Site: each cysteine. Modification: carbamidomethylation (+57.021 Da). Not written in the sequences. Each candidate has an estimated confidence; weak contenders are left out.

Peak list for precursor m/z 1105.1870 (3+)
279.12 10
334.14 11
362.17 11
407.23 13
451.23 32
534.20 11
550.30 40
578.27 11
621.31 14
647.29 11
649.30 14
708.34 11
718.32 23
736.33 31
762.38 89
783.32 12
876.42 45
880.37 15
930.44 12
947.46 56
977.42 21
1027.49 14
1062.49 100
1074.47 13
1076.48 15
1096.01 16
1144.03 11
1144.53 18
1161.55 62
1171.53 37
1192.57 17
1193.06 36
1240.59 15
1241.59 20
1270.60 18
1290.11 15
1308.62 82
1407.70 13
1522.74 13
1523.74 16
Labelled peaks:
| m/z | ion |
|---|---|
| 451.23 | y3 +FER |
| 550.30 | y4 +V |
| 762.38 | y6 +PD |
| 876.42 | y7 +N |
| 947.46 | y8 +A |
| 1062.49 | y9 +D |
| 1161.55 | y10 +V |
| 1308.62 | y11 +F |
| 1407.70 | y12 +V |
| 1144.03 | y20++ |
| 1192.57 | y21++ +P |
| 279.12 | b2 +MF |
| 578.27 | b5 +EGL |
| 649.30 | b6 +A |
| 736.33 | b7 +S |
| 930.44 | b9 +PP |
| 1027.49 | b10 +P |
| 1144.53 | y10-NH3 |
| 718.32 | b7-H2O |
| 621.31 | a6 |
| 708.34 | a7 |
| 334.14 | internal-FEG |
| 362.17 | internal-DVF |
| 1193.06 | y21++ isotope |
Ranking:
- MFEGLASPPPPPPTENEDVFVDANPDVFER 99%
Modifications: none
Molecular formula: C149H217N35O49S
Share of listed intensity explained: 75%
Backbone bonds with an ion: 15 of 29
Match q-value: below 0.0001
Protein: Potassium voltage-gated channel, putative (LtaPh_1915600, A0A640KG64)
Order not fixed by the main ion series: M1-F2, E3-L5, P11-D18, P25-D26, F28-R30

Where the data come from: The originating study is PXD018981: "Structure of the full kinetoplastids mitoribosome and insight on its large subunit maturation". The study covers Leishmania tarentolae and Trypanosoma cruzi cruzi. For digestion, trypsin was used. MS2 spectra: HCD, acquired on Q Exactive.